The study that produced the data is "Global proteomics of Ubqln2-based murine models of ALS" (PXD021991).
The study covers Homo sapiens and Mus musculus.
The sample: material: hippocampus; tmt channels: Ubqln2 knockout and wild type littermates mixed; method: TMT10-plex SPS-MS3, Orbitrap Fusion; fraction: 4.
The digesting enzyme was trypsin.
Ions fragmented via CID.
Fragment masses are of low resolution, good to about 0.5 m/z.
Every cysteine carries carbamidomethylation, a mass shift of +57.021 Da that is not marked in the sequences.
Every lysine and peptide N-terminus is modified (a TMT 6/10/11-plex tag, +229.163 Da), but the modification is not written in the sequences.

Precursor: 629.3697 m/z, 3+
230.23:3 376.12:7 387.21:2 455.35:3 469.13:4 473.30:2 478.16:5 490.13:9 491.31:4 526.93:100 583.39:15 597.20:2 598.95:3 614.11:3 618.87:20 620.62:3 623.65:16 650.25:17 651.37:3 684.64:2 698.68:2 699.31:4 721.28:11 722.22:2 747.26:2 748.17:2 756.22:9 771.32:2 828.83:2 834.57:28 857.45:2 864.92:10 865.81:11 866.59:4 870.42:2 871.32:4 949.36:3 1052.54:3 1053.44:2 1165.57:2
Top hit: DRLPLLDIACNK (confidence 99%)
Mass error: +0.6 ppm
Matched intensity: 71%
Bond coverage: 7 of 11
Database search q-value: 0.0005
Interpreted peaks: b7²⁺ = 526.93 | b9²⁺ = 618.87 | y3 = 650.25 | parent-H2O³⁺ = 623.65 | b8²⁺ = 583.39 | y4 = 721.28 | y2 = 490.13 | b11²⁺ = 756.22 | y1 = 376.12 | b6²⁺ = 469.13 | b10²⁺ = 699.31 | y2 13C = 491.31 | y3 13C = 651.37 | b7 = 1052.54 | y6 = 949.36 | y11²⁺ = 771.32 | b3-NH3 = 597.20 | b7 13C = 1053.44 | b8 = 1165.57 | y4 13C = 722.22